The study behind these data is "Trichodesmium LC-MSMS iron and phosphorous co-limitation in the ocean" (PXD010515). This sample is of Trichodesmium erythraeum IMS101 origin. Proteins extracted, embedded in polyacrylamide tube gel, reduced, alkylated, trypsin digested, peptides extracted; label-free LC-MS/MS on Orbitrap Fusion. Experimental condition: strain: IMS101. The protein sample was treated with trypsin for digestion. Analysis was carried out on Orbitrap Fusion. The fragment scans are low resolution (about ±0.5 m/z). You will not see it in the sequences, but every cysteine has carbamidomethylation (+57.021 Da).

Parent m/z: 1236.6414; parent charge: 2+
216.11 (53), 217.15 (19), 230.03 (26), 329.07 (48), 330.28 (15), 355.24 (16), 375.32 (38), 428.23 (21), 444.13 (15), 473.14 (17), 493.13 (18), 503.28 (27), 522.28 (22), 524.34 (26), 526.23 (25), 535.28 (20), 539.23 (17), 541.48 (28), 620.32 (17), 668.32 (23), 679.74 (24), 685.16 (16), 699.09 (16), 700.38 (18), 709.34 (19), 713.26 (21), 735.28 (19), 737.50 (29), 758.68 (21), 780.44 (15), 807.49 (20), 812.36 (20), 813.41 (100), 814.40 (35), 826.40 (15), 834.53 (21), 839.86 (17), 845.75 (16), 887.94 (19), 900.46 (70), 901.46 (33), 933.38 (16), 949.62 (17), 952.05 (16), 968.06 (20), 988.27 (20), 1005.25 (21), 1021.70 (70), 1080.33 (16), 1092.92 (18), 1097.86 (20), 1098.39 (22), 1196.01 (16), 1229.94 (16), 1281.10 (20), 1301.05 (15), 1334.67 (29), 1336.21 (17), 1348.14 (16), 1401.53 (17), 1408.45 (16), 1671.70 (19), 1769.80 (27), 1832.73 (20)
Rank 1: TNILVVLNDNEM[+15.9949]SISPNVGAISR, highly likely
Modified residues: oxidation on M12
Chemical formula: C104H178N30O37S
Calculated mass: 2471.2690 Da
Precursor mass error: -0.3 ppm
Matched intensity: 31%
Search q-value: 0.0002
From protein: 1-deoxy-D-xylulose-5-phosphate synthase (dxs, Q10ZY2)
Stretches of unproven order: T1-N2, L4-V6, L7-I14, P16-V18, G19-A20, I21-R23
Identified fragments:
216.11 53 b2
217.15 19 unassigned
230.03 26 unassigned
329.07 48 b3
330.28 15 unassigned
355.24 16 unassigned
375.32 38 y3
428.23 21 y4-H2O
444.13 15 unassigned
473.14 17 unassigned
493.13 18 unassigned
503.28 27 y5
522.28 22 unassigned
524.34 26 b5-NH3
526.23 25 unassigned
535.28 20 unassigned
539.23 17 unassigned
541.48 28 unassigned
620.32 17 unassigned
668.32 23 unassigned
679.74 24 unassigned
685.16 16 unassigned
699.09 16 unassigned
700.38 18 unassigned
709.34 19 unassigned
713.26 21 unassigned
735.28 19 unassigned
737.50 29 unassigned
758.68 21 unassigned
780.44 15 unassigned
807.49 20 unassigned
812.36 20 unassigned
813.41 100 y8
814.40 35 y8+i
826.40 15 unassigned
834.53 21 unassigned
839.86 17 unassigned
845.75 16 unassigned
887.94 19 unassigned
900.46 70 y9
901.46 33 y9+i
933.38 16 unassigned
949.62 17 unassigned
952.05 16 unassigned
968.06 20 unassigned
988.27 20 unassigned
1005.25 21 unassigned
1021.70 70 unassigned
1080.33 16 unassigned
1092.92 18 unassigned
1097.86 20 unassigned
1098.39 22 unassigned
1196.01 16 unassigned
1229.94 16 unassigned
1281.10 20 unassigned
1301.05 15 unassigned
1334.67 29 unassigned
1336.21 17 unassigned
1348.14 16 unassigned
1401.53 17 unassigned
1408.45 16 unassigned
1671.70 19 unassigned
1769.80 27 unassigned
1832.73 20 y17